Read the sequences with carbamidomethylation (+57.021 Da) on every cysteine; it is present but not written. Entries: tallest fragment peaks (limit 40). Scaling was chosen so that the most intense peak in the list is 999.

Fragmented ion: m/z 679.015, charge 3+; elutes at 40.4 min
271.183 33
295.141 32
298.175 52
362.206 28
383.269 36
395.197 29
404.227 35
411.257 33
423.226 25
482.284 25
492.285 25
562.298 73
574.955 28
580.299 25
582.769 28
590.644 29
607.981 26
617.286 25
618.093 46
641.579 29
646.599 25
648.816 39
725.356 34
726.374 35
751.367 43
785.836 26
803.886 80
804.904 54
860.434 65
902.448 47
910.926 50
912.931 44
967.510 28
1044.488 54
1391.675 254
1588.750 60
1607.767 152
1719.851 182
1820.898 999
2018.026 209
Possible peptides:
1. TLTLSQPLHFGDYGGMGLK, probability 0.90
Chemical formula: C92H143N23O27S
Calculated monoisotopic mass: 2034.0244 Da
Intensity explained: 65%
Bond coverage: 8 of 18
Source protein: PiuB-family transmembrane transporter (CCNA_03022, A0A0H3CDQ3)
Location: 347-365
Species: Caulobacter vibrioides
Neutral mass: 2034.023 Da
Assigned peaks: b3-H2O at 298.175; b4-H2O at 411.257; y6 at 562.298; y11-NH3++ at 582.769; y7 at 725.356; y14-H2O++ at 751.367; y15++ at 803.886; y16++ at 860.434; y17-NH3++ at 902.448; y18++ at 967.510; y10 at 1044.488; y13 at 1391.675; y15-H2O at 1588.750; y16 at 1719.851; y17 at 1820.898

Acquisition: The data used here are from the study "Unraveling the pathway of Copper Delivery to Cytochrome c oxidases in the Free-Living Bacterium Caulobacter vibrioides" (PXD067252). Species of origin: Caulobacter vibrioides NA1000. The proteins had been digested by trypsin. Note that the instrument was timsTOF Pro.